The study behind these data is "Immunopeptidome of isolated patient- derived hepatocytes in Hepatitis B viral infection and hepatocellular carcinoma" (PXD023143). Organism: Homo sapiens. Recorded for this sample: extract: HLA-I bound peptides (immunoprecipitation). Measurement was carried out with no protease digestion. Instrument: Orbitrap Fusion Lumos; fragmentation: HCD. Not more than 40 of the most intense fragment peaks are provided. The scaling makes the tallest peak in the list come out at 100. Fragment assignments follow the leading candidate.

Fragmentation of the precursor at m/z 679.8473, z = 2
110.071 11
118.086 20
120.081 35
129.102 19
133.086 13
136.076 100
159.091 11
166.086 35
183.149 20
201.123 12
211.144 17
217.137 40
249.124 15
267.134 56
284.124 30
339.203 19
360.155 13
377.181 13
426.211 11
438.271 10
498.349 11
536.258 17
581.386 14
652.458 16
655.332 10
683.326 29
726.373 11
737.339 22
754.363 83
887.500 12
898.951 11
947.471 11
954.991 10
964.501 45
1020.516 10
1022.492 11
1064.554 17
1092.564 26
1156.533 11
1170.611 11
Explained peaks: y1 = 166.086, y2 = 267.134, b5 = 536.258, b6 = 683.326, b7 = 754.363, b8^2+ = 426.211, b9 = 964.501, b10 = 1092.564, y2-18 = 249.124, y3-18 = 377.181, b7-17 = 737.339, b9-17 = 947.471, a6 = 655.332, a7 = 726.373, internal PL-28 = 183.149, internal PL = 211.144, internal PLQ = 339.203, H immonium = 110.071, F immonium = 120.081
Likeliest peptide: NNGIHFAPLQTF
Assignment confidence: 0.99
Runners-up: none in contention
PTMs: none | Elemental formula: C63H91N17O17 | Theoretical neutral mass: 1357.6779 Da | Share of listed intensity explained: 55% | Species: Homo sapiens | Neutral mass: 1357.680 Da